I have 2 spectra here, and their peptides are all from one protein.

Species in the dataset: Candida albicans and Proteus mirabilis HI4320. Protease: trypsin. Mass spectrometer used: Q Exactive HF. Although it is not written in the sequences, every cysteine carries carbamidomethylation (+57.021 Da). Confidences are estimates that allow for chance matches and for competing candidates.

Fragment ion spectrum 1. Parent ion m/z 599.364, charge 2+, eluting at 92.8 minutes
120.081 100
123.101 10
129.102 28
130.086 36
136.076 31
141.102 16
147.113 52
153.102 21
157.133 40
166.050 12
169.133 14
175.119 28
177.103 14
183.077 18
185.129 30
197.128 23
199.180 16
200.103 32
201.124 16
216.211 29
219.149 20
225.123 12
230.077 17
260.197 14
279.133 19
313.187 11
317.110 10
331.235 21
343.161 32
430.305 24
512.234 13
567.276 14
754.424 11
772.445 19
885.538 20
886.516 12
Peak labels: {"y1 +K": 147.113, "y2 +I": 260.197, "y3 +A": 331.235, "y4 +V": 430.305, "y7 +DNI": 772.445, "y8 +L": 885.538, "b2 +LA": 185.129, "b3 +Q": 313.187, "y1-H2O": 129.102, "y1-NH3": 130.086, "a2": 157.133, "int(LDN)": 343.161}
Suggested sequence: LAQLDNIVAIK - very strong

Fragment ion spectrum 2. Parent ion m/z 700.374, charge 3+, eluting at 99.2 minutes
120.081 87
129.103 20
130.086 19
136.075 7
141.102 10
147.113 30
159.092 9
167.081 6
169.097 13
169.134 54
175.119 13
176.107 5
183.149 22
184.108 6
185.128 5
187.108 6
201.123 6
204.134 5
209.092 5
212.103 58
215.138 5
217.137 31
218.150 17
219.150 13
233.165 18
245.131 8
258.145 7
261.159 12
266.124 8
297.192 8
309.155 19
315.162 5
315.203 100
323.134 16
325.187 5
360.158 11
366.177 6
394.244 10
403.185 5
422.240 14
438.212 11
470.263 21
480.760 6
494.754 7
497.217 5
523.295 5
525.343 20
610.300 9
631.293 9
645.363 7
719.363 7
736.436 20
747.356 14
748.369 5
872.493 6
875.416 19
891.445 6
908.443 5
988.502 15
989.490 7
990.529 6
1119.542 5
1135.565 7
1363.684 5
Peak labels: {"y1 +K": 147.113, "y2 +A": 218.150, "y3 +P": 315.203, "y5 +PI": 525.343, "y7 +PN": 736.436, "b2 +LM": 245.131, "b3 +D": 360.158, "b5 +LH": 610.300, "b6 +H": 747.356, "b7 +Q": 875.416, "b7(2+)": 438.212, "b8 +L": 988.502, "b8(2+)": 494.754, "b9 +F": 1135.565, "b11 +VE": 1363.684, "y1-H2O": 129.103, "y1-NH3": 130.086, "y2-NH3": 201.123, "y3-H2O": 297.192, "a2": 217.137, "a6": 719.363, "int(PA-CO)": 141.102, "int(PA)": 169.097, "int(PN-CO)": 184.108, "int(PN)": 212.103, "int(LF-CO)": 233.165, "int(LF)": 261.159, "int(HQ)": 266.124, "int(PNP)": 309.155, "int(NPI)": 325.187, "int(DLH)": 366.177, "int(HHQ)": 403.185, "int(PNPI)": 422.240, "int(MDLH)": 497.217, "imm(F)": 120.081}
Suggested sequence: LMDLHHQLFVEPNPIPAK - very strong

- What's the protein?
  4-hydroxy-tetrahydrodipicolinate synthase (dapA, B4EY78, Proteus mirabilis).

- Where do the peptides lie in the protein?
  LAQLDNIVAIK (157-167), LMDLHHQLFVEPNPIPAK (243-260).

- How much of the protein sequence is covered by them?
  Sequence coverage: 29/299 residues, 10%.